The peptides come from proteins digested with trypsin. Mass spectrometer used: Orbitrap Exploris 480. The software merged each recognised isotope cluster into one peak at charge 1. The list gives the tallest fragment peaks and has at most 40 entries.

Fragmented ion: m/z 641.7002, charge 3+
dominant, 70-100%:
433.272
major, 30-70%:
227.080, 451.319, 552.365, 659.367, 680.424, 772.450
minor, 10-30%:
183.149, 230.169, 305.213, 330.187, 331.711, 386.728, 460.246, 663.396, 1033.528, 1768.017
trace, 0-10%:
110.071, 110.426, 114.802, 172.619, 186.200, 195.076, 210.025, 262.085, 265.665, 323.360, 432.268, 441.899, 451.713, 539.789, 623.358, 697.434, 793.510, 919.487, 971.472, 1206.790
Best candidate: [TMTpro]-QPELM[Oxidation]NPLQTK[TMTpro] (very high, 99%)
Molecular formula: C72[13C]14H145N17[15N]4O25S | Calculated mass: 1922.0792 Da | Precursor error: -0.2 ppm | Backbone bonds with an ion: 9 of 10 | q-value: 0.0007 | Measured neutral mass: 1922.079 Da
Ions assigned: 262.085 -> internal-M[Oxidation]N; 305.213 -> whole tag; 331.711 -> y3-H2O^2+; 433.272 -> b1; 451.319 -> y1; 552.365 -> y2; 659.367 -> b3; 663.396 -> y3-NH3; 680.424 -> y3; 772.450 -> b4; 793.510 -> y4; 919.487 -> b5; 1033.528 -> b6